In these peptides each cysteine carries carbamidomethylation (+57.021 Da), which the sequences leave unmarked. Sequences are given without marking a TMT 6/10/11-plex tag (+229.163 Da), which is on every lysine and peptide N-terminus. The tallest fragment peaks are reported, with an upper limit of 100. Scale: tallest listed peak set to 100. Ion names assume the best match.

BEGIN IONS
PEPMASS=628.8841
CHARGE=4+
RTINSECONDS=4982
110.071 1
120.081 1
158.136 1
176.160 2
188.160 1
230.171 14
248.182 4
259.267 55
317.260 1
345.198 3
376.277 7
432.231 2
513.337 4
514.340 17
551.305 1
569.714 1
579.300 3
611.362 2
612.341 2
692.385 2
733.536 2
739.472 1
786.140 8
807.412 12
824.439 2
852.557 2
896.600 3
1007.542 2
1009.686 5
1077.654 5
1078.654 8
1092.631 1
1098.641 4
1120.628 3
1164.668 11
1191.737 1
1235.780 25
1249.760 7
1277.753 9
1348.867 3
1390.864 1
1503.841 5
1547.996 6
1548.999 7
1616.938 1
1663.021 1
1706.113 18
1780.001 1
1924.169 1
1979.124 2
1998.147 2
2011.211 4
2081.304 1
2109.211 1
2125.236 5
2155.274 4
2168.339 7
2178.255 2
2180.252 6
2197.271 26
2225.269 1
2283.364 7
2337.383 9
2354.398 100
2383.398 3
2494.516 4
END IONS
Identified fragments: F immonium (120.081); cleaved tag (230.171); b(1) (345.198); y(1) (376.277); b(2) (432.231); a(3) (551.305); b(3) (579.300); b(4) (692.385); y(2) (733.536); b(5) (807.412); y(3) (896.600); y(4) (1009.686); b(6) (1164.668); y(6) (1235.780); a(7) (1249.760); b(7) (1277.753); y(7) (1348.867); b(9) (1503.841); b(10) (1616.938); y(8) (1706.113); b(11) (1780.001); y(11) (2081.304); y(12) (2168.339)
Candidate: DSFLDKLPELYKK
Estimated probability: 0.99
Molecular formula: C107[13C]16H198N20[15N]4O30 | Calculated monoisotopic mass: 2511.5124 Da | Precursor error: -2.0 ppm | Backbone bonds with an ion: 11 of 12 | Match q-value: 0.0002 | Protein: Spore coat protein S (cotS, P46914) | Taxon: Bacillus subtilis

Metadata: Taxon: Bacillus subtilis PY79. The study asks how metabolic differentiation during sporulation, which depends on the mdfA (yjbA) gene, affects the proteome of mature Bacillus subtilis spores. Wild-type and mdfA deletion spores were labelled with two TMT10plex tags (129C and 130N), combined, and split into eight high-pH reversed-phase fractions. Proteolysis: trypsin. The spectra were recorded on Orbitrap Fusion.